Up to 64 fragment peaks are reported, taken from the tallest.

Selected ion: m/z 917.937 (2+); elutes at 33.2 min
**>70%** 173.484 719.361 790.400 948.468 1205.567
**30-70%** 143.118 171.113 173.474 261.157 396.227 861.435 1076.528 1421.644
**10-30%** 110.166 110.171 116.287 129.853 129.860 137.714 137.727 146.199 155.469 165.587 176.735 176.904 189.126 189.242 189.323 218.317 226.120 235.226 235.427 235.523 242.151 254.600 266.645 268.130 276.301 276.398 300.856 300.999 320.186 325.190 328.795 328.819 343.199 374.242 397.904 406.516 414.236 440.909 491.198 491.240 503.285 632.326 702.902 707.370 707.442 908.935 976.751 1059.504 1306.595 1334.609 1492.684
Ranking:
1. GIATASEQ(+0.98)QSAASEEINK 98%
Monoisotopic mass: 1833.8592 Da | Matched intensity: 57% | Bond coverage: 15 of 17 | Protein match: Methyl-accepting chemotaxis protein (DVU_1975, Q72AL7) | Species: Nitratidesulfovibrio vulgaris
Fragment matches: 143.118 a2 | 171.113 b2 | 242.151 b3 | 261.157 y2 | 325.190 b4-H2O | 343.199 b4 | 374.242 y3 | 396.227 b5-H2O | 414.236 b5 | 503.285 y4 | 632.326 y5 | 719.361 y6 | 790.400 y7 | 861.435 y8 | 908.935 parent-H2O++ | 948.468 y9 | 1059.504 y10-NH3 | 1076.528 y10 | 1205.567 y11 | 1334.609 y12 | 1421.644 y13 | 1492.684 y14

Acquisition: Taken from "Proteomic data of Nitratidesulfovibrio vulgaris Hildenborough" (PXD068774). The origin of the sample is Nitratidesulfovibrio vulgaris str. Hildenborough. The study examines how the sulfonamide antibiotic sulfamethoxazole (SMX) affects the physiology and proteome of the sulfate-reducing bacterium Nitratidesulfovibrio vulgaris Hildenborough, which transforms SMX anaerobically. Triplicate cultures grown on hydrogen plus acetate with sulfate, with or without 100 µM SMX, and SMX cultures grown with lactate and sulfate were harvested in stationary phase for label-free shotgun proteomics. Conditions of this sample: strain: Hildenborough DSM 644; material: whole cell pellet; treatment: no sulfamethoxazole; dose: 0 µM; medium: hydrogen, acetate, sulfate; time: day 31, late stationary phase; extract: tryptic digest of crude extract. Peptides were generated by digestion with trypsin. Run on Orbitrap Fusion, fragmented with HCD.